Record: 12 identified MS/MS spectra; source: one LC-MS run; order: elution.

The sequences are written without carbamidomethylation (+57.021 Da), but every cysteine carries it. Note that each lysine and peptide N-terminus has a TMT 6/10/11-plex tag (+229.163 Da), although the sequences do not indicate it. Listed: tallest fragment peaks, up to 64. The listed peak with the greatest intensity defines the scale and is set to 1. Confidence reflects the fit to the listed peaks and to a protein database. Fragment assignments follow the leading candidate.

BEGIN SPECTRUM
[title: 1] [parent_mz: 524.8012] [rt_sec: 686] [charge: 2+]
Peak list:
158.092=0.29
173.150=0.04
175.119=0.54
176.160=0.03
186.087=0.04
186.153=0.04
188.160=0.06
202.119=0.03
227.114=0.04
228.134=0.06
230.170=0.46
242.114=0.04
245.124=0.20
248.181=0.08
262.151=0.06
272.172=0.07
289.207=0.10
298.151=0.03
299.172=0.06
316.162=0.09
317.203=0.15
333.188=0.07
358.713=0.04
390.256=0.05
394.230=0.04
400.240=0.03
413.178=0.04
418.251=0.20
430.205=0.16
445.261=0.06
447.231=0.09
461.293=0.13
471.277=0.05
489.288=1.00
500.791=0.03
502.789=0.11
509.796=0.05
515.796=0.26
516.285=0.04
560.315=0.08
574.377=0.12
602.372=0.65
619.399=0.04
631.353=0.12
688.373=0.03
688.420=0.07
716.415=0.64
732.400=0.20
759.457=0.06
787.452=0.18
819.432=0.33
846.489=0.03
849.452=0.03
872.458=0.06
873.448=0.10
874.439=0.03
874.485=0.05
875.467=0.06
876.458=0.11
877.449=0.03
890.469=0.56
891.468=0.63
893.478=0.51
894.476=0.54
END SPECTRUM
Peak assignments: y1 +R at 175.119 | y2 +S at 262.151 | y3 +A at 333.188 | y4 +N at 447.231 | y5 +I at 560.315 | y6 +A at 631.353 | y7 +T at 732.400 | b1 +S at 317.203 | b2 +T at 418.251 | b3 +A at 489.288 | b4 +I at 602.372 | b5 +N at 716.415 | b6 +A at 787.452 | b7 +S at 874.485 | y1-NH3 at 158.092 | y2-NH3 at 245.124 | y3-NH3 at 316.162 | y4-NH3 at 430.205 | b2-H2O at 400.240 | b3-H2O at 471.277 | a1 at 289.207 | a2 at 390.256 | a3 at 461.293 | a4 at 574.377 | a5 at 688.420 | a6 at 759.457 | a7 at 846.489 | precursor-H2O 2+ at 515.796 | precursor-NH3 2+ at 516.285 | internal NA at 186.087 | internal IN at 228.134 | internal AIN at 299.172 | intact tag at 230.170
Hits:
#1 STAINASR 99%
Cleavages seen: 7 of 7
Order not shown by the fragments: none

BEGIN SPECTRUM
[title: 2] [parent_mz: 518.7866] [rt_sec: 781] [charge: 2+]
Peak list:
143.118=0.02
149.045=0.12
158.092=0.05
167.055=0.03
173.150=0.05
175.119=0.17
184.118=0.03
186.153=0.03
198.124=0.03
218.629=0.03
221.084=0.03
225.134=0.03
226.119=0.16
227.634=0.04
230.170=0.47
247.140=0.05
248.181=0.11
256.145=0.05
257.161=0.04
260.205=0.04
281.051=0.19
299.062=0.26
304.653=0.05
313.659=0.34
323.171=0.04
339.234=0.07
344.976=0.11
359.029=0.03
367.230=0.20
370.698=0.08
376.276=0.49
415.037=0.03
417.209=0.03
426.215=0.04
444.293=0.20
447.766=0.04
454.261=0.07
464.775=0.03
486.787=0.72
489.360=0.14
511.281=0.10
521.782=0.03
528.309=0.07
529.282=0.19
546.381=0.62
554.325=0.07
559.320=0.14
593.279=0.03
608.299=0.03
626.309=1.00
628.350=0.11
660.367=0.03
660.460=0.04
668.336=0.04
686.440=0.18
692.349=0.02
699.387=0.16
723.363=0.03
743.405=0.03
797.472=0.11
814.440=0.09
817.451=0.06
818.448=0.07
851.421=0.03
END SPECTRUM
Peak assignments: y1 +R at 175.119 | y4 +VAV at 444.293 | y5 +D at 559.320 | y6 +T at 660.367 | b3 +M(+15.99)TD at 593.279 | b4 +V at 692.349 | y1-NH3 at 158.092 | y2-NH3 at 257.161 | b3-CH4SO at 529.282 | b4-CH4SO at 628.350 | b5-CH4SO at 699.387 | precursor-CH4SO 2+ at 486.787 | intact tag at 230.170
Hits:
#1 M(+15.99)TDVAVR 90%
Cleavages seen: 5 of 6
Order not shown by the fragments: A5-V6

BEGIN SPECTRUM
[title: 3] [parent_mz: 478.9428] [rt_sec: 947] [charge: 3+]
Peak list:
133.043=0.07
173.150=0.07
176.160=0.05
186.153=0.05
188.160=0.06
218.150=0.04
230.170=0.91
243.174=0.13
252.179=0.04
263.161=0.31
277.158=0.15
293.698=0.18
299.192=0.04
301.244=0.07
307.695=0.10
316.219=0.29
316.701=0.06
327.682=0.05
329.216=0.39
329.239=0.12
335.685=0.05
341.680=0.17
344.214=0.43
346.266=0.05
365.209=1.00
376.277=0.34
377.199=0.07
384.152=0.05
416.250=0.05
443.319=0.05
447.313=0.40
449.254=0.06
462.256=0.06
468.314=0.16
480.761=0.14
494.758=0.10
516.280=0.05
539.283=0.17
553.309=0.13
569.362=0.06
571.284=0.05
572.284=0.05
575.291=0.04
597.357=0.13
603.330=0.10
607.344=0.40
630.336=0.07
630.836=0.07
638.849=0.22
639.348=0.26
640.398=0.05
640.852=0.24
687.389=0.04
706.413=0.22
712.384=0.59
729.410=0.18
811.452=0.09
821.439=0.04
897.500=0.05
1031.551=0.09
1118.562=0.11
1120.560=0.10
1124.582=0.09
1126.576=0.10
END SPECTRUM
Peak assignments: y1 +K at 376.277 | y2 +A at 447.313 | y3 +C at 607.344 | y4 +V at 706.413 | y5 +D at 821.439 | b1 +V at 329.239 | b2 2+ +R at 243.174 | b3 2+ +E at 307.695 | b4 +D at 729.410 | b4 2+ at 365.209 | b6 2+ +VC at 494.758 | b2-NH3 at 468.314 | b3-NH3 at 597.357 | b4-NH3 at 712.384 | b5-NH3 at 811.452 | a1 at 301.244 | immonium C(cam) at 133.043 | intact tag at 230.170
Hits:
#1 VREDVCAK 99%
Cleavages seen: 7 of 7
Order not shown by the fragments: none

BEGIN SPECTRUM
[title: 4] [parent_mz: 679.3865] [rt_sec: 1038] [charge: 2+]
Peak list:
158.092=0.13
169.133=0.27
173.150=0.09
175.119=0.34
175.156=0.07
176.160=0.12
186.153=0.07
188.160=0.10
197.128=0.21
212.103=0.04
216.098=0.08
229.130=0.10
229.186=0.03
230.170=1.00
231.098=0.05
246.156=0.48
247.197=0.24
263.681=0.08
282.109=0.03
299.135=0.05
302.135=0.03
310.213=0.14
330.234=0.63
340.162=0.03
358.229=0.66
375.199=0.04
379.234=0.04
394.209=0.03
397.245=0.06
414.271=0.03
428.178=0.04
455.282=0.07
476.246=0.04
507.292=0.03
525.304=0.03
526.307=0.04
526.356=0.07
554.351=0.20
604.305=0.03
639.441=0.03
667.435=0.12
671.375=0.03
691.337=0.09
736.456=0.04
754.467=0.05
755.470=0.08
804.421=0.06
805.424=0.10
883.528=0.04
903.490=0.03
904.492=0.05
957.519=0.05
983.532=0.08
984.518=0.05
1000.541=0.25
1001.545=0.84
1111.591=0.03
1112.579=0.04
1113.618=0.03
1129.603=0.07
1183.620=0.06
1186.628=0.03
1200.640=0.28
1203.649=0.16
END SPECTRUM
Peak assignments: y1 +R at 175.119 | y2 +A at 246.156 | y3 +E at 375.199 | y4 +T at 476.246 | y5 +Q at 604.305 | y6 +S at 691.337 | y7 +L at 804.421 | y8 +V at 903.490 | y9 +P at 1000.541 | b1 +Q at 358.229 | b2 +P at 455.282 | b3 +V at 554.351 | b4 +L at 667.435 | b5 +S at 754.467 | y1-NH3 at 158.092 | y2-NH3 at 229.130 | b5-H2O at 736.456 | a1 at 330.234 | a3 at 526.356 | a4 at 639.441 | internal PV-CO at 169.133 | internal PV at 197.128 | internal SQ at 216.098 | internal TE at 231.098 | internal TEA at 302.135 | internal PVL at 310.213 | internal PVLS at 397.245 | internal PVLSQ at 525.304 | intact tag at 230.170
Hits:
#1 QPVLSQTEAR 99%
Cleavages seen: 9 of 9
Order not shown by the fragments: none

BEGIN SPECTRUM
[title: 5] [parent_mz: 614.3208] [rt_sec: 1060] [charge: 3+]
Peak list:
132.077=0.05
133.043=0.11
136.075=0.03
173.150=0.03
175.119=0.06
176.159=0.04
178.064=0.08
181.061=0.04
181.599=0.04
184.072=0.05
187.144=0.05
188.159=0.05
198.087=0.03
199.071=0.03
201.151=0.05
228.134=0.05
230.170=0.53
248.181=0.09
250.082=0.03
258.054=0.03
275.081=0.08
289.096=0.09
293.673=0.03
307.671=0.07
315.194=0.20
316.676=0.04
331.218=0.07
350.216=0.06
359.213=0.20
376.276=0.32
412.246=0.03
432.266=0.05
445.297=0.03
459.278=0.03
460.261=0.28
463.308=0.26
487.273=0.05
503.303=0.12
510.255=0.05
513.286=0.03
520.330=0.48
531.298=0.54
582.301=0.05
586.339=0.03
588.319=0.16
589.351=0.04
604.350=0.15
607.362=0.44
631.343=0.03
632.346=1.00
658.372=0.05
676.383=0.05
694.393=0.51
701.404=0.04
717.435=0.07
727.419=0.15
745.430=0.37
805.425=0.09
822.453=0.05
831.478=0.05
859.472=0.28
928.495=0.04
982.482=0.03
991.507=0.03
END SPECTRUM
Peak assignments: y1 +K at 376.276 | y2 +S at 463.308 | y3 +G at 520.330 | y4 +S at 607.362 | y5 +S at 694.393 | y6 +Q at 822.453 | y7 +C at 982.482 | b1 +E at 359.213 | b2 +T at 460.261 | b3 +A at 531.298 | b4 +T at 632.346 | b5 +L at 745.430 | b6 +N at 859.472 | y2-H2O at 445.297 | y4-H2O at 589.351 | y5-H2O at 676.383 | y6-NH3 at 805.425 | b3-H2O at 513.286 | b5-H2O at 727.419 | a1 at 331.218 | a2 at 432.266 | a3 at 503.303 | a4 at 604.350 | a5 at 717.435 | a6 at 831.478 | internal LN at 228.134 | internal NC at 275.081 | internal CQ at 289.096 | immonium C(cam) at 133.043 | intact tag at 230.170
Hits:
#1 ETATLNCQSSGSK 90%
Cleavages seen: 12 of 12
Order not shown by the fragments: none

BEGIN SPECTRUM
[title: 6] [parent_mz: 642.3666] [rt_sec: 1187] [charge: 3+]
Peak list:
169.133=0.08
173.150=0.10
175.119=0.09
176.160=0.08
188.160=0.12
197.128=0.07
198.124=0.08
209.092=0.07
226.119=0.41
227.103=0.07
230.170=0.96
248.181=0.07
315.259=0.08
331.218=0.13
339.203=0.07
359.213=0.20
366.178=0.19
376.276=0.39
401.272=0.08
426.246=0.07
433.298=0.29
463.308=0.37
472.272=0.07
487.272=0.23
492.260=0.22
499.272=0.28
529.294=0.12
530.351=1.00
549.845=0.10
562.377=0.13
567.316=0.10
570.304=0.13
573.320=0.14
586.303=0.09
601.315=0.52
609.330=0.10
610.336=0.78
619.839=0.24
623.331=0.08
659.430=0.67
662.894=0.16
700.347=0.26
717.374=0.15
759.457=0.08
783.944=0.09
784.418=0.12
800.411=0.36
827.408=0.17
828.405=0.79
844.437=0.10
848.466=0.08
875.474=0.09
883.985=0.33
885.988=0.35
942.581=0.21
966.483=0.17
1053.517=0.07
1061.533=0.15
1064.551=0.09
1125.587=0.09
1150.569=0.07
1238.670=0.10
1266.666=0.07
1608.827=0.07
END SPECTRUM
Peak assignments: y1 +K at 376.276 | y2 +S at 463.308 | y3 +V at 562.377 | y4 +P at 659.430 | y7 +PSV at 942.581 | y8 2+ +R at 549.845 | y10 2+ +PE at 662.894 | y12 2+ +QN at 783.944 | b1 +E at 359.213 | b2 +Q at 487.272 | b3 +N at 601.315 | b5 +PE at 827.408 | b6 2+ +R at 492.260 | b9 +PSV at 1266.666 | b6-NH3 at 966.483 | b8-NH3 at 1150.569 | a1 at 331.218 | a3 at 573.320 | a9 at 1238.670 | internal PSVPVS at 567.316 | intact tag at 230.170
Hits:
#1 EQNPERPSVPVSK 99%
Cleavages seen: 9 of 12
Order not shown by the fragments: P4-E5, P7-V9

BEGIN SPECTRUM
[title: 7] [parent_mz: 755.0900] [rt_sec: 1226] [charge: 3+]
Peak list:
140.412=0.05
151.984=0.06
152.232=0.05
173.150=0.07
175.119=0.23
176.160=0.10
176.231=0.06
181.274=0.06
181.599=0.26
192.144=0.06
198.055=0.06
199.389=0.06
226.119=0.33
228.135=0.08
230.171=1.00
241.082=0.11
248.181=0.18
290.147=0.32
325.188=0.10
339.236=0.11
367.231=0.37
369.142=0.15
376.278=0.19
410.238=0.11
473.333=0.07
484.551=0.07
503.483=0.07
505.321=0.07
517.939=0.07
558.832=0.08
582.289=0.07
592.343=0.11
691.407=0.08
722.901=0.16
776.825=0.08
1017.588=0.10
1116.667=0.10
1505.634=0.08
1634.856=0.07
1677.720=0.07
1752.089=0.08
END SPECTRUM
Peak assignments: y1 +R at 175.119 | y2 +D at 290.147 | y7 at 1017.588 | y8 +V at 1116.667 | y8 2+ at 558.832 | y11 2+ +EAQ at 722.901 | b1 +H at 367.231 | b3 +PQ at 592.343 | b4 +V at 691.407 | b5 2+ +Q at 410.238 | a1 at 339.236 | internal PQV at 325.188 | internal PQVQE at 582.289 | intact tag at 230.171
Hits:
#1 HPQVQEAQVVGVKDDR 99%
Cleavages seen: 8 of 15
Order not shown by the fragments: P2-Q3, E6-Q8, V10-D14

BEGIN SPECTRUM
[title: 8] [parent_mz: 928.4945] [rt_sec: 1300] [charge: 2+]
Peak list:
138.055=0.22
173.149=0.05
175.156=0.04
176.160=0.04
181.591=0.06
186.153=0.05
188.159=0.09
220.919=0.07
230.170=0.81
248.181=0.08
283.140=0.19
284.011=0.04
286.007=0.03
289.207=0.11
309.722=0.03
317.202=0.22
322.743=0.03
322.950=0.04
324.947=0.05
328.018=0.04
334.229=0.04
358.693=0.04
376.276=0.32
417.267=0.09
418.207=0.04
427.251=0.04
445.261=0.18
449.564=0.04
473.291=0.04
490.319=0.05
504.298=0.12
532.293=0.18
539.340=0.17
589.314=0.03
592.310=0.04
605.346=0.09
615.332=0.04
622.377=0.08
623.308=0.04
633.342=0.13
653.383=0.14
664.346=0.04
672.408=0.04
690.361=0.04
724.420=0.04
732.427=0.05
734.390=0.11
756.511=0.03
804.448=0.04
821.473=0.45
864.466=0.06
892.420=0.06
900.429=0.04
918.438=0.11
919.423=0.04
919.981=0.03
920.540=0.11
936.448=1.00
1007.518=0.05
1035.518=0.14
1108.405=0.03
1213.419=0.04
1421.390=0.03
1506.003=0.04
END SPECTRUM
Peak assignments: y1 +K at 376.276 | y2 +Y at 539.340 | y3 +N at 653.383 | y4 +A at 724.420 | y5 +P at 821.473 | y6 +V at 920.540 | b1 +S at 317.202 | b2 +Q at 445.261 | b3 +S at 532.293 | b4 +T at 633.342 | b5 +T at 734.390 | b7 +SD at 936.448 | b8 +V at 1035.518 | y5-NH3 at 804.448 | b2-H2O at 427.251 | b4-H2O at 615.332 | b7-H2O at 918.438 | b7-NH3 at 919.423 | a1 at 289.207 | a2 at 417.267 | a3 at 504.298 | a4 at 605.346 | a8 at 1007.518 | precursor-NH3 2+ at 919.981 | internal PAN at 283.140 | intact tag at 230.170
Hits:
#1 SQSTTSDVPANYK 99%
Cleavages seen: 11 of 12
Order not shown by the fragments: S6-D7

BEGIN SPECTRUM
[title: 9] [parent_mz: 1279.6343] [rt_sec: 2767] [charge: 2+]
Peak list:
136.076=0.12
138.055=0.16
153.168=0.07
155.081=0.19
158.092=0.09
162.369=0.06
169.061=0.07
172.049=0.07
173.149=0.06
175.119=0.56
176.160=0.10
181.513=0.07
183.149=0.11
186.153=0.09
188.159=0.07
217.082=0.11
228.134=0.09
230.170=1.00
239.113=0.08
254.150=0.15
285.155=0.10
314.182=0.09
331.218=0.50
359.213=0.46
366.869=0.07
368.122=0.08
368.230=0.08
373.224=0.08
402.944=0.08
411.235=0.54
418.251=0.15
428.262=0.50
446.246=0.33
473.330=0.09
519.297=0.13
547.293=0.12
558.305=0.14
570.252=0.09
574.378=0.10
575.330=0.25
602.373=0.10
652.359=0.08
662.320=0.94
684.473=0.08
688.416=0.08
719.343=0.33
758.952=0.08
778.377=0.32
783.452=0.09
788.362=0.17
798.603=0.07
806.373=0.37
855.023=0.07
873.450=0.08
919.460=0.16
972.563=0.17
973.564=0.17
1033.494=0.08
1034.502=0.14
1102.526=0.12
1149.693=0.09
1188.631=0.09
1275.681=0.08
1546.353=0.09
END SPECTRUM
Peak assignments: y1 +R at 175.119 | y4 +PGV at 428.262 | y5 +F at 575.330 | y6 +I at 688.416 | y9 +GNL at 972.563 | y11 +SE at 1188.631 | y12 +S at 1275.681 | b1 +E at 359.213 | b2 +S at 446.246 | b3 +T at 547.293 | b4 +D at 662.320 | b5 +G at 719.343 | b6 +S at 806.373 | b7 +I at 919.460 | b8 +N at 1033.494 | y1-NH3 at 158.092 | y3-NH3 at 314.182 | y4-NH3 at 411.235 | y5-NH3 at 558.305 | b6-H2O at 788.362 | b9-H2O at 1102.526 | a1 at 331.218 | a2 at 418.251 | a3 at 519.297 | a6 at 778.377 | internal PG at 155.081 | internal TD at 217.082 | internal IN at 228.134 | internal PGV at 254.150 | internal GNL at 285.155 | immonium Y at 136.076 | intact tag at 230.170 | y9 iso1 at 973.564
Hits:
#1 ESTDGSINSYSSEGNLIFPGVR 99%
Cleavages seen: 15 of 21
Order not shown by the fragments: S9-Y10, S12-E13, G14-L16, P19-V21

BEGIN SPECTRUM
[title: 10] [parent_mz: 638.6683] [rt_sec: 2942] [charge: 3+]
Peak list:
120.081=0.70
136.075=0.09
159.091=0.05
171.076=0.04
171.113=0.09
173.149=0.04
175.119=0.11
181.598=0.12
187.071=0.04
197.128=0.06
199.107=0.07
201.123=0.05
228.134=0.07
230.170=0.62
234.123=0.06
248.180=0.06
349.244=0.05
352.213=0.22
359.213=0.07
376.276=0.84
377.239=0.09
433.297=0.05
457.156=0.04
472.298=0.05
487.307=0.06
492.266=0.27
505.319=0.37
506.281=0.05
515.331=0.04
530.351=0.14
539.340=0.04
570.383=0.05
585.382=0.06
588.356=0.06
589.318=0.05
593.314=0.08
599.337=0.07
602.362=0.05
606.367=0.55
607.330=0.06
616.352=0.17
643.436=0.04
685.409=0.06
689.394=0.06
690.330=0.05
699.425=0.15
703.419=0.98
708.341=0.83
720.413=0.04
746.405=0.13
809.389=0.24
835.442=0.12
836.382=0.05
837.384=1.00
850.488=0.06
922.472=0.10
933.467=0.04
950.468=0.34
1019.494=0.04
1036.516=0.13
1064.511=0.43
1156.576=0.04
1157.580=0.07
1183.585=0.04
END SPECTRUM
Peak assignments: y1 +K at 376.276 | y2 +E at 505.319 | y3 +T at 606.367 | y4 +P at 703.419 | y4 2+ at 352.213 | y5 +F at 850.488 | b1 +F at 377.239 | b2 +D at 492.266 | b3 +T at 593.314 | b4 +D at 708.341 | b5 +E at 837.384 | b6 +L at 950.468 | b7 +N at 1064.511 | y2-H2O at 487.307 | y3-H2O at 588.356 | y4-H2O at 685.409 | b4-H2O at 690.330 | a1 at 349.244 | a5 at 809.389 | a6 at 922.472 | a7 at 1036.516 | internal PT-CO at 171.113 | internal PT at 199.107 | internal LN at 228.134 | immonium F at 120.081 | intact tag at 230.170
Hits:
#1 FDTDELNFPTEK 99%
Cleavages seen: 11 of 11
Order not shown by the fragments: none

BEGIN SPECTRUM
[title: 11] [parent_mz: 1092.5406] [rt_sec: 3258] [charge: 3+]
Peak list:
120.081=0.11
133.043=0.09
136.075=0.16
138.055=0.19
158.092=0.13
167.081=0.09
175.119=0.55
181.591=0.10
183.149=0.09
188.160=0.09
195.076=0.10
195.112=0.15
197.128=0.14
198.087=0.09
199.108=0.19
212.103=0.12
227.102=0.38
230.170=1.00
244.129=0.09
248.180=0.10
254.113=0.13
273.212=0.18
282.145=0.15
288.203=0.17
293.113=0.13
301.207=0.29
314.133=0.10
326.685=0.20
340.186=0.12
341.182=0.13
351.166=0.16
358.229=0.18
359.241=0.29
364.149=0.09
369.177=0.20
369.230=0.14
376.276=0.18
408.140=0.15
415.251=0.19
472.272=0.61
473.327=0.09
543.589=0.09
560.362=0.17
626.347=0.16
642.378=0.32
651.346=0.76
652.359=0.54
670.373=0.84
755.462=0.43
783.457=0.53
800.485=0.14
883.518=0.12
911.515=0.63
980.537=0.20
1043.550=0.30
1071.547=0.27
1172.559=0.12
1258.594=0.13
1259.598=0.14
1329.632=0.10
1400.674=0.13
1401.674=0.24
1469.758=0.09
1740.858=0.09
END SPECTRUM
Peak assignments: y1 +R at 175.119 | y2 +I at 288.203 | y3 +A at 359.241 | y5 +YE at 651.346 | y10 at 1258.594 | y11 +A at 1329.632 | y12 +A at 1400.674 | b1 +A at 301.207 | b2 +G at 358.229 | b3 +G at 415.251 | b4 +G at 472.272 | b6 +PT at 670.373 | b7 +L at 783.457 | b8 +Q at 911.515 | b9 +C at 1071.547 | y1-NH3 at 158.092 | b6-H2O at 652.359 | a1 at 273.212 | a6 at 642.378 | a7 at 755.462 | a8 at 883.518 | a9 at 1043.550 | internal PP at 195.112 | internal PT at 199.108 | internal GGP at 212.103 | internal PE at 227.102 | internal PPS at 282.145 | internal EY at 293.113 | internal SPE at 314.133 | internal PEI at 340.186 | internal YEA at 364.149 | internal PPSS at 369.177 | internal EYD at 408.140 | immonium C(cam) at 133.043 | immonium Y at 136.075 | intact tag at 230.170 | y10 iso1 at 1259.598
Hits:
#1 AGGGPTLQCPPPSSPEIAASLEYDYEAIR 99%
Cleavages seen: 15 of 28
Order not shown by the fragments: P5-T6, P10-I17, S20-D24, Y25-E26

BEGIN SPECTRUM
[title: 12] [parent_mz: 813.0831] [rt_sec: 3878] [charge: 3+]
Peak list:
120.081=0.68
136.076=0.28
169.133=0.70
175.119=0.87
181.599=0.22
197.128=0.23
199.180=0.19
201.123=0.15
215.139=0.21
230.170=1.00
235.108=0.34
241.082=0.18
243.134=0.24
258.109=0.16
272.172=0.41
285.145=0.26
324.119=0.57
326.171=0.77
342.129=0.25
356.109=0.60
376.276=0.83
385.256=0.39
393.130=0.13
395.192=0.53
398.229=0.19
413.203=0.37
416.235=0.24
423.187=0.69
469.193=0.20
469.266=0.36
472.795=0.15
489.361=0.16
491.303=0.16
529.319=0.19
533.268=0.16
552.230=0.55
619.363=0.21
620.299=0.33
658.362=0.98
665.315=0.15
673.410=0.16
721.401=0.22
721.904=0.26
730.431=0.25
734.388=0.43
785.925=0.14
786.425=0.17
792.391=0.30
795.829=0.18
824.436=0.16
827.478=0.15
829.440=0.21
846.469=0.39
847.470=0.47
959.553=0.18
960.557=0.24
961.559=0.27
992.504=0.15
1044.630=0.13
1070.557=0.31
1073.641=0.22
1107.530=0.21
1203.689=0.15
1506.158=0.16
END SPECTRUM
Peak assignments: y1 +R at 175.119 | y2 +P at 272.172 | y3 +I at 385.256 | y6 +EYD at 792.391 | y8 +SL at 992.504 | y9 +D at 1107.530 | b2 +AD at 416.235 | b3 +L at 529.319 | b4 +E at 658.362 | b8 at 1070.557 | b6-H2O at 824.436 | internal DIP at 326.171 | internal PSLD at 413.203 | immonium F at 120.081 | immonium Y at 136.076 | intact tag at 230.170
Hits:
#1 ADLEPSLDFLDSLEYDIPR 99%
Cleavages seen: 10 of 18
Order not shown by the fragments: A1-D2, P5-D8, F9-L10, S12-L13, E14-D16

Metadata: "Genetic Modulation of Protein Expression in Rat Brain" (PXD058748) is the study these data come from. The sample originates from Rattus norvegicus. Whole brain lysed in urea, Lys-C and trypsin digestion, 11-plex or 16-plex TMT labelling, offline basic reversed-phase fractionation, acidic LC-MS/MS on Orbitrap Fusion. Conditions of this sample: material: whole brain. Digestion was done with trypsin. Instrument: Orbitrap Fusion, HCD.